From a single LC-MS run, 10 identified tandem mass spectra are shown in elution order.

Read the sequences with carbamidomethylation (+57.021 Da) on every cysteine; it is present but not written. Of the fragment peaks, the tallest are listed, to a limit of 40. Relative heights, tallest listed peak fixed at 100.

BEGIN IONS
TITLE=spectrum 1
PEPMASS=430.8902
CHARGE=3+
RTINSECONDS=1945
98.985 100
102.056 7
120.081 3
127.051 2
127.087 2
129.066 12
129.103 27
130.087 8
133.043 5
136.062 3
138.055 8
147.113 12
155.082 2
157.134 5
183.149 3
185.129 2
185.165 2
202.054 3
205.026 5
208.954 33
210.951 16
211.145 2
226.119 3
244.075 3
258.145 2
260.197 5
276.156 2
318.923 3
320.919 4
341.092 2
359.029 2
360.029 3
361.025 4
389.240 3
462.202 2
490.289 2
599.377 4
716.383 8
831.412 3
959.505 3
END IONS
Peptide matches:
#1 IAM[+15.9949]KDPETELK	confident, 99%
Formula: C55H95N13O20S; Monoisotopic mass: 1289.6537 Da; Matched intensity: 26%; Order not shown by the fragments: I1-A2, P6-E7
Fragment matches:
- imm E, 102.056
- y1-H2O, 129.103
- y1-NH3, 130.087
- y1, 147.113
- a2, 157.134
- b2, 185.129
- y2, 260.197
- y3, 389.240
- y4, 490.289
- y6, 716.383
- y7, 831.412
- y8, 959.505

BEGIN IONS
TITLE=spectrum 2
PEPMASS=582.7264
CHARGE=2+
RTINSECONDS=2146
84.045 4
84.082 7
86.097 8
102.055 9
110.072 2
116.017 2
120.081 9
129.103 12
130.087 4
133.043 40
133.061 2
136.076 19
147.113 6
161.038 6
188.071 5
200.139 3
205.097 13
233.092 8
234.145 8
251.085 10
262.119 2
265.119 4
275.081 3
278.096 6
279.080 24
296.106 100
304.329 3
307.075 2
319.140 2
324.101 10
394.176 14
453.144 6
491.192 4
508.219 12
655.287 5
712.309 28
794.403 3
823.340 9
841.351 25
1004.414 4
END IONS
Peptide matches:
#1 CYEGFNCSK	confident, 99%
Formula: C48H69N13O17S2; Monoisotopic mass: 1163.4376 Da; Matched intensity: 80%; Order not shown by the fragments: none
Fragment matches:
- imm E-H2O, 84.045
- imm K-NH3, 84.082
- imm E, 102.055
- imm F, 120.081
- y1-H2O, 129.103
- y1-NH3, 130.087
- a1, 133.043
- imm Y, 136.076
- y1, 147.113
- internal GF, 205.097
- y2, 234.145
- internal FN, 262.119
- internal NC, 275.081
- a2, 296.106
- y5-H2O++, 319.140
- b2, 324.101
- y3, 394.176
- b3, 453.144
- y4-NH3, 491.192
- y4, 508.219
- y5, 655.287
- y6, 712.309
- y7-H2O, 823.340
- y7, 841.351
- y8, 1004.414

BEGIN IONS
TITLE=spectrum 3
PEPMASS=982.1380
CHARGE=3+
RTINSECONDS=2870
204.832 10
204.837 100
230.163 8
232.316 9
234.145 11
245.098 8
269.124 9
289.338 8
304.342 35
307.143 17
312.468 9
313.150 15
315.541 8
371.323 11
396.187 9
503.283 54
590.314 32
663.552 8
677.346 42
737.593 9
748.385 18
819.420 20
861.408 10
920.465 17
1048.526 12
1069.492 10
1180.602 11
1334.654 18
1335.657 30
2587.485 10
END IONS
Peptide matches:
#1 AAAPSQTAYGASQGYSVGTQQTAASSPATSK	fairly confident, 90%
Formula: C123H194N36O48; Monoisotopic mass: 2943.3846 Da; Matched intensity: 49%; Order not shown by the fragments: A1-Y9, G10-V17, G18-Q20, P27-T29, S30-K31
Fragment matches:
- y2, 234.145
- internal PSQ, 313.150
- y5, 503.283
- y6, 590.314
- y7, 677.346
- y8, 748.385
- y9, 819.420
- b9, 861.408
- y10, 920.465
- y11, 1048.526
- y14, 1334.654
- y14 M+1, 1335.657

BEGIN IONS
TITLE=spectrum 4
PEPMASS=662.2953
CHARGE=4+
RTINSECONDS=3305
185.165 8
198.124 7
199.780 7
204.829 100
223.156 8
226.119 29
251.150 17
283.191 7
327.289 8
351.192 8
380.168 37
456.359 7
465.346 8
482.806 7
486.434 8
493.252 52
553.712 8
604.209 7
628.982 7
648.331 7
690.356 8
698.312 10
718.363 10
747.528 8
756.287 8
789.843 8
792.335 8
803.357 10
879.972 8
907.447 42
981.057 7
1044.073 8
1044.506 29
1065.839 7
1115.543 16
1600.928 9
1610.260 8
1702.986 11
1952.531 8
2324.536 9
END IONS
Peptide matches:
#1 NQHIPQYCGSCWAHGTTSALSDR	fairly confident, 90%
Formula: C110H164N36O37S2; Monoisotopic mass: 2645.1500 Da; Matched intensity: 35%; Order not shown by the fragments: N1-H3, P5-Q6, Y7-C8, G9-W12, G15-T17, S18-R23
Fragment matches:
- b3, 380.168
- b4, 493.252
- y6, 648.331
- b6, 718.363
- y15++, 803.357
- y9, 907.447
- y10, 1044.506
- y11, 1115.543

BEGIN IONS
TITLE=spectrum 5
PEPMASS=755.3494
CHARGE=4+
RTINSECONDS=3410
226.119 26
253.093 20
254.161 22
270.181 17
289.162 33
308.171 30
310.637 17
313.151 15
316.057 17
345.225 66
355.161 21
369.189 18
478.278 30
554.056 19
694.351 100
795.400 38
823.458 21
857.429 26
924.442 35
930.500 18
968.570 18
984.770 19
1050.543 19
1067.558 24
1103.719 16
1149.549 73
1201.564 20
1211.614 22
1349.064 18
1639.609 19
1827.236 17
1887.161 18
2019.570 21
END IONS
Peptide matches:
#1 RPDLPDGHDGWQAHDATPQETSEGVFR	fairly confident, 90%
Formula: C129H188N40O45; Monoisotopic mass: 3017.3652 Da; Matched intensity: 38%; Order not shown by the fragments: R1-P2, L4-D6, G7-T17, P18-Q19, T21-E23, G24-R27
Fragment matches:
- b2, 254.161
- internal PQE, 355.161
- b3, 369.189
- y4, 478.278
- b6, 694.351
- y7, 795.400
- y8, 924.442
- y10, 1149.549

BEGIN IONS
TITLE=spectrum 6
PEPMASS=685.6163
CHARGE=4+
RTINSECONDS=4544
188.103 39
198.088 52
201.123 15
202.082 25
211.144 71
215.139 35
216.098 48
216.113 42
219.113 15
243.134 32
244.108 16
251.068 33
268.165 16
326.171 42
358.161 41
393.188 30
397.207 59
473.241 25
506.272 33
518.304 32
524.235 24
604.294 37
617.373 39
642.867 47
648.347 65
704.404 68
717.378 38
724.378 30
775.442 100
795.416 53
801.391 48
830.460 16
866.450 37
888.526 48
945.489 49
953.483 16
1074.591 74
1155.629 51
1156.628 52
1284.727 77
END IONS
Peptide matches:
#1 AAPSHAIFASNTSSLPIGEIASVTNRK	fairly confident, 90%
Formula: C119H195N35O39; Monoisotopic mass: 2738.4351 Da; Matched intensity: 48%; Order not shown by the fragments: A1-I7, N11-L15, P16-I17, G18-E19, T24-K27
Fragment matches:
- internal PIG, 268.165
- internal APSH, 393.188
- internal PIGE, 397.207
- internal PSHAI, 506.272
- y4, 518.304
- y5, 617.373
- y12++, 642.867
- b7, 648.347
- y6, 704.404
- y7, 775.442
- b8, 795.416
- b9, 866.450
- y8, 888.526
- b10, 953.483
- y10, 1074.591
- y12, 1284.727

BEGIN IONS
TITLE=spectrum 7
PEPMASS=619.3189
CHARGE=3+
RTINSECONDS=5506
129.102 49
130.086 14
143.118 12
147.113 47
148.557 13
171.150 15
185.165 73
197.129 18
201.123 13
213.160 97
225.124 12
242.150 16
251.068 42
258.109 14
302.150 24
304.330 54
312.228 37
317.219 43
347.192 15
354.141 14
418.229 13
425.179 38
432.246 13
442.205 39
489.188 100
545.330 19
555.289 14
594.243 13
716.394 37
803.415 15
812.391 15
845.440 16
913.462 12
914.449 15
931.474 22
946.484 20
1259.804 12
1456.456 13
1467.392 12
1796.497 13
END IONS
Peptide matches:
#1 QNQALQELQEEIDGLK	confident, 99%
Formula: C78H130N22O30; Monoisotopic mass: 1854.9323 Da; Matched intensity: 34%; Order not shown by the fragments: Q1-A4, Q6-E7, G14-L15
Fragment matches:
- y1-H2O, 129.102
- y1-NH3, 130.086
- y1, 147.113
- y3, 317.219
- b3-NH3, 354.141
- b4-NH3, 425.179
- y4, 432.246
- b4, 442.205
- y5, 545.330
- b5, 555.289
- y7, 803.415
- b7, 812.391
- y8-H2O, 913.462
- y8-NH3, 914.449
- y8, 931.474

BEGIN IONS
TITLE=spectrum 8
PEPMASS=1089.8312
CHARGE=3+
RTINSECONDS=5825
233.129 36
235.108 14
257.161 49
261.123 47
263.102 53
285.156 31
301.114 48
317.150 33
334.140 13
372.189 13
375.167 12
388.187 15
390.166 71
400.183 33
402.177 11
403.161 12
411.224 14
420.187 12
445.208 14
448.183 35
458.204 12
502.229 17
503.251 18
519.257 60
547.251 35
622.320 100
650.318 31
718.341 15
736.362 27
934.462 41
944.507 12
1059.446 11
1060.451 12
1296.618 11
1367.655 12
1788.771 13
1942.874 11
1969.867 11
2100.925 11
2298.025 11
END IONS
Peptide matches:
#1 FDAGGVPYELFMYDTGHAFTNPTNPNYTK	fairly confident, 90%
Formula: C150H207N35O46S; Monoisotopic mass: 3266.4655 Da; Matched intensity: 63%; Order not shown by the fragments: F1-D2, P7-H17, F19-N21, P22-T23, P25-N26, Y27-K29
Fragment matches:
- a2, 235.108
- b2, 263.102
- internal AGGV, 285.156
- internal DAGG, 301.114
- b3, 334.140
- internal PNY, 375.167
- internal PYE, 390.166
- y3, 411.224
- a5, 420.187
- b5, 448.183
- internal PYEL, 503.251
- a6, 519.257
- b6, 547.251
- y5, 622.320
- internal PYELF, 650.318
- y6, 736.362
- y8, 934.462
- y11, 1296.618
- y12, 1367.655
- b19-H2O, 2100.925

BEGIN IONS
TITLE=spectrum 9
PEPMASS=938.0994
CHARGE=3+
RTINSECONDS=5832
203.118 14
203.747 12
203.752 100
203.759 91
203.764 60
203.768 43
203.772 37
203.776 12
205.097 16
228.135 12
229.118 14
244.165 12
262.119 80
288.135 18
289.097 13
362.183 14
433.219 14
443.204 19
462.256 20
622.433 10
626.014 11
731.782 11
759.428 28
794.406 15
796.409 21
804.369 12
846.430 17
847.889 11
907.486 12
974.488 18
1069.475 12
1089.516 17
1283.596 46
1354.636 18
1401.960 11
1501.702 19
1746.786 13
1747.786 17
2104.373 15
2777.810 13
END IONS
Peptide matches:
#1 GFGAGADFVMLGGMFAGHDQSGGELVER	fairly confident, 90%
Formula: C122H182N34O39S2; Monoisotopic mass: 2811.2745 Da; Matched intensity: 32%; Order not shown by the fragments: G1-F2, A4-L11, G12-M14, G17-H18, S21-R28
Fragment matches:
- b2, 205.097
- internal LGG, 228.135
- b3, 262.119
- b6-H2O, 443.204
- b9-H2O, 804.369
- y8, 846.430
- y9, 974.488
- y10, 1089.516
- y12, 1283.596
- y13, 1354.636
- y14, 1501.702
- y17, 1746.786
- y17 M+1, 1747.786

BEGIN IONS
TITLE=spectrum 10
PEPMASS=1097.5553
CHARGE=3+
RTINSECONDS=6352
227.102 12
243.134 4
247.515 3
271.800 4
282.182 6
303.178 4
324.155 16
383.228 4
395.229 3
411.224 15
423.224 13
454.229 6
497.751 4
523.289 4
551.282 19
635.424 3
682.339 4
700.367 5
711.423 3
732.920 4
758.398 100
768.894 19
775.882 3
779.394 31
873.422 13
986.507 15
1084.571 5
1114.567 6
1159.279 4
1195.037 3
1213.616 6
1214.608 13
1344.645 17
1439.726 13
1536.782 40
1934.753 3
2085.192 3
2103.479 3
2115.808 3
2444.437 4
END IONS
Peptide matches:
#1 LVGDPNLEFVEMPALEPPEVQLDPNLMQR	fairly confident, 90%
Formula: C146H232N36O46S2; Monoisotopic mass: 3289.6363 Da; Matched intensity: 77%; Order not shown by the fragments: L1-V10, P13-E16, P18-V20, P24-M27, Q28-R29
Fragment matches:
- internal EP, 227.102
- internal LE, 243.134
- internal PAL, 282.182
- y2, 303.178
- internal EPP, 324.155
- internal PALE, 411.224
- internal PPEV, 423.224
- internal PNLE, 454.229
- internal PPEVQ, 551.282
- internal PEVQLD, 682.339
- internal PNLEFV, 700.367
- y6, 758.398
- y13++, 768.894
- y7, 873.422
- y8, 986.507
- b10, 1084.571
- y9, 1114.567
- b11, 1213.616
- b12, 1344.645
- y12, 1439.726
- y13, 1536.782

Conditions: Protein cleavage by trypsin. Mass spectrometer: Q Exactive.